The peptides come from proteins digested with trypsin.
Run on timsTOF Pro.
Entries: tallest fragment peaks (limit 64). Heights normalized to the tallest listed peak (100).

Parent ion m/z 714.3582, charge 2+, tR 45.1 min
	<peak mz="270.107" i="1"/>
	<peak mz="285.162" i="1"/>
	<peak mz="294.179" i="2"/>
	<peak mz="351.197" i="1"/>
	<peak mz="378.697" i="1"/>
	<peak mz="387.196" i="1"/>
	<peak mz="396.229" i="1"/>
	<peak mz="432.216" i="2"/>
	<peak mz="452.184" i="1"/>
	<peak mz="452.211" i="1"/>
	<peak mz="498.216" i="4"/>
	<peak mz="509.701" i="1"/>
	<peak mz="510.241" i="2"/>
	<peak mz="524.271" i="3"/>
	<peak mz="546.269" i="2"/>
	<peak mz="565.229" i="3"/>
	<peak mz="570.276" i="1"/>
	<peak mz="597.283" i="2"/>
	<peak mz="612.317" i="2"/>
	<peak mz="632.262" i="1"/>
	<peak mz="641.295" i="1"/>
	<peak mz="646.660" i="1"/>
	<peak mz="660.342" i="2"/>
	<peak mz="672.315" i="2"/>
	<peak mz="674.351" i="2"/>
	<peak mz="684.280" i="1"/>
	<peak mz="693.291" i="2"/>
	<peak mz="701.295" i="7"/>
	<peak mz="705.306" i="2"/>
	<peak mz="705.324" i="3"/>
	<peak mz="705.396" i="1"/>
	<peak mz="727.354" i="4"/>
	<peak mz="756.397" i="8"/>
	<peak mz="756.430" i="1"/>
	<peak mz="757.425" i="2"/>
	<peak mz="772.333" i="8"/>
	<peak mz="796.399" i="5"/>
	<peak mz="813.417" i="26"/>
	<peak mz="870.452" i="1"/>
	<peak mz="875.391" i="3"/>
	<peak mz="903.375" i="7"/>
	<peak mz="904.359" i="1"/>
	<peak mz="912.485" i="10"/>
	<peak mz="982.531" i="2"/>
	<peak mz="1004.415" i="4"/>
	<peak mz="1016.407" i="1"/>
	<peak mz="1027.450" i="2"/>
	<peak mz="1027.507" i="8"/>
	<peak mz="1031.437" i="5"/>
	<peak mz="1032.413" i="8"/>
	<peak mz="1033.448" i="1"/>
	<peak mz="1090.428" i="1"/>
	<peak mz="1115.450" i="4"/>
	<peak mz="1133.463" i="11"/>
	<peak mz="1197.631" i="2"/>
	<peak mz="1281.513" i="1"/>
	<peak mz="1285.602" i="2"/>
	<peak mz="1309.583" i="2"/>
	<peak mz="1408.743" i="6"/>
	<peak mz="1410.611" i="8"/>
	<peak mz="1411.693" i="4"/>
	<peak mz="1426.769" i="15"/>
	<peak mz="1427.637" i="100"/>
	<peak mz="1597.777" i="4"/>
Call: EGTLDVGPLNEQR [99%]
PTMs: none
Formula: C59H98N18O23
Calculated mass: 1426.7052 Da
Precursor mass error: -2.4 ppm
Explained intensity: 22%
Bond coverage: 5 of 12
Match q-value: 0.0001
What each peak is: y3 432.216 | y6 756.397 | y6++ 378.697 | y7 813.417 | y8 912.485 | y9 1027.507 | b7 672.315 | y7-NH3 796.399 | y11-H2O++ 612.317 | b3-H2O 270.107 | b5-H2O 498.216 | b6-H2O 597.283
Probable second peptide in the scan: RQDWDAMETFK (2+, m/z 713.82): y2 294.179 | y4 524.271 | b5 701.295 | b6 772.333 | b7 903.375 | y8 1027.450 | b8 1032.413 | b9 1133.463